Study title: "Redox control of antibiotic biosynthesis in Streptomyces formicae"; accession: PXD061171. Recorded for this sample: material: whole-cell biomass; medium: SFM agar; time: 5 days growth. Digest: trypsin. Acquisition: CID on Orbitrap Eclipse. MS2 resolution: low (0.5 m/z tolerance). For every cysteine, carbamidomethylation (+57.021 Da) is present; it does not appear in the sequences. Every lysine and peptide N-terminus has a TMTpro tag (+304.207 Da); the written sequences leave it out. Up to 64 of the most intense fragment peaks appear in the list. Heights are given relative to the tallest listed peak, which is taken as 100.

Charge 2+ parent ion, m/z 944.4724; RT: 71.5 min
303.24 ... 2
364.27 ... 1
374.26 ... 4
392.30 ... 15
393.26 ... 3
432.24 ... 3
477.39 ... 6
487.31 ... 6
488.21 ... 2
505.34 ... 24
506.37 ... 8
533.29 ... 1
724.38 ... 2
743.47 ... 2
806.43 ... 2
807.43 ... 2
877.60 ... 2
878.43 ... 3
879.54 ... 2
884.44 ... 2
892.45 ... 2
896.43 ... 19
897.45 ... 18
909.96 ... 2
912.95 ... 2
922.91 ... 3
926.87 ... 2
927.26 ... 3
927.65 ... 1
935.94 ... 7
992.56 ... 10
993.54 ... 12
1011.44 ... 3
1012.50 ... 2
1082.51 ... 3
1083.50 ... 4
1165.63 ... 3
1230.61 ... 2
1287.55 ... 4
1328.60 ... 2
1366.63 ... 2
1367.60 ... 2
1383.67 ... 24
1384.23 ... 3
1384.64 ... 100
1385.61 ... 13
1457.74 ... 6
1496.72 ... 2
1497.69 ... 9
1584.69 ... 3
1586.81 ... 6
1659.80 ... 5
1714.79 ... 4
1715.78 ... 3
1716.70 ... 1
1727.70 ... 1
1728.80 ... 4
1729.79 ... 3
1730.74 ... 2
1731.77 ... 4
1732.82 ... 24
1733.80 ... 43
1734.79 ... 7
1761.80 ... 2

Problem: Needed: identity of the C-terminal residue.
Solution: Residue: arginine (R).

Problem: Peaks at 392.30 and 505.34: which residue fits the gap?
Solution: The peaks are 113.04 apart, matching leucine or isoleucine (L/I) with residue mass 113.08.

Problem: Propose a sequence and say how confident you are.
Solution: SIPGFADTAYEEGAR [confident]

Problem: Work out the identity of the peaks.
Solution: 505.34 -> b2, 1383.67 -> y13, 896.43 -> y8, 392.30 -> b1, 993.54 -> y9-H2O, 992.56 -> b7, 477.39 -> a2, 487.31 -> b2-H2O, 1082.51 -> y10, 393.26 -> b1 iso1, 1011.44 -> y9, 878.43 -> y8-H2O, 432.24 -> y4, 1366.63 -> y13-NH3, 488.21 -> b2-H2O iso1, 806.43 -> b5, 1367.60 -> y13-NH3 iso1, 724.38 -> y6, 879.54 -> y8-H2O iso1, 303.24 -> y3, 364.27 -> a1